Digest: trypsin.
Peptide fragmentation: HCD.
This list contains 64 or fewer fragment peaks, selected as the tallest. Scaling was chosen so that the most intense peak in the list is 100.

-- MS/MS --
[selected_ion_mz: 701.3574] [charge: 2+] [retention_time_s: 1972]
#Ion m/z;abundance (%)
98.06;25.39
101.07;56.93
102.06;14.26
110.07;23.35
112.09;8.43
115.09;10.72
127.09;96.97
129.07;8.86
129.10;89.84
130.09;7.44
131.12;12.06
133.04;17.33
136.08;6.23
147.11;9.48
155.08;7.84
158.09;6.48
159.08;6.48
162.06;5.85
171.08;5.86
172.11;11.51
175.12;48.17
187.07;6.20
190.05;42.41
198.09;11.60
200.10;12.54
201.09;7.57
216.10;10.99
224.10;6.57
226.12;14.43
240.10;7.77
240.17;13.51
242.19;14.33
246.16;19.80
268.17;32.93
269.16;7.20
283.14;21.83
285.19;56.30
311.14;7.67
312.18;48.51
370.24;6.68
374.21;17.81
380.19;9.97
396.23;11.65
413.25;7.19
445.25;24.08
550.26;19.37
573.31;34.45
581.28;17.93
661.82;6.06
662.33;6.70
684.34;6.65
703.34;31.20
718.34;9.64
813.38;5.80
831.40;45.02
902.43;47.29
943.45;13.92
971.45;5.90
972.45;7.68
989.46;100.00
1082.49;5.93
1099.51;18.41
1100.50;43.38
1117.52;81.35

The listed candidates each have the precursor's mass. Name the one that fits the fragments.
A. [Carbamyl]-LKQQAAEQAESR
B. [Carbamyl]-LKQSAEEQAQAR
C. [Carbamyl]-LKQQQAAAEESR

B, that is, [Carbamyl]-LKQSAEEQAQAR. Matched ions (b and y): 5 for A, 11 for B and 5 for C.

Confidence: very high
Ion assignments: immonium Q (101.07) | immonium E (102.06) | immonium R-NH3 (112.09) | a1 (129.10) | y1-NH3 (158.09) | int. SA (159.08) | int. QA-CO (172.11) | y1 (175.12) | int. QS-H2O (198.09) | int. QA (200.10) | int. AE (201.09) | int. QS (216.10) | y2 (246.16) | b2-NH3 (268.17) | b2 (285.19) | y3 (374.21) | b3-NH3 (396.23) | b3 (413.25) | y4 (445.25) | y10-H2O 2+ (550.26) | y5 (573.31) | y6-H2O (684.34) | y7-H2O (813.38) | y7 (831.40) | y8 (902.43) | y9-H2O (971.45) | y9 (989.46) | y10-H2O (1099.51) | y10-NH3 (1100.50) | y10 (1117.52)